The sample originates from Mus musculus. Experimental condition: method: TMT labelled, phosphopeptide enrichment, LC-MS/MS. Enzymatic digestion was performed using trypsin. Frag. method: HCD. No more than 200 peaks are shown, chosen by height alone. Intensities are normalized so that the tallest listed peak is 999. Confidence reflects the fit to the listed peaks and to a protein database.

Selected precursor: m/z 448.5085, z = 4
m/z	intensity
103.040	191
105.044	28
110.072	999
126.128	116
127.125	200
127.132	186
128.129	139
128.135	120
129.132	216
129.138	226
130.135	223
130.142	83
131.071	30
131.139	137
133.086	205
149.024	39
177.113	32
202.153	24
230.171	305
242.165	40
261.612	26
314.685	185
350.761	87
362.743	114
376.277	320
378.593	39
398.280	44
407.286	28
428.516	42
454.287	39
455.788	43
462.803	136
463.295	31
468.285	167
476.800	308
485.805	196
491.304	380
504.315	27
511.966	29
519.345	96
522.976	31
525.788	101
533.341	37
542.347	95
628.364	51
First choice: [+229.1629]-RRLS[+79.9663]VEIHDK[+229.1629]
Match confidence: 99%
Modified residues: a TMT 6/10/11-plex tag on the N-terminus, phosphorylation on S4 and a TMT 6/10/11-plex tag on K10
Molecular formula: C69[13C]8H134N21[15N]2O23P
Precursor mass error: +4.4 ppm
Explained intensity: 72%
Protein: Potassium channel subfamily K member 10 (Kcnk10, Q8BUW1)
Observed mass: 1790.005 Da
Residues whose order the peaks leave open: R1-E6
Labelled peaks: 110.072 = immonium H, 126.128 = tag reporter, 127.125 = tag reporter, 127.132 = tag reporter, 128.129 = tag reporter, 128.135 = tag reporter, 129.132 = tag reporter, 129.138 = tag reporter, 130.135 = tag reporter, 130.142 = tag reporter, 131.139 = tag reporter, 230.171 = intact tag, 314.685 = y3++, 362.743 = b4-H3PO4++, 376.277 = y1, 476.800 = b6-H3PO4++, 491.304 = y2, 525.788 = b6++, 533.341 = b7-H3PO4++, 628.364 = y3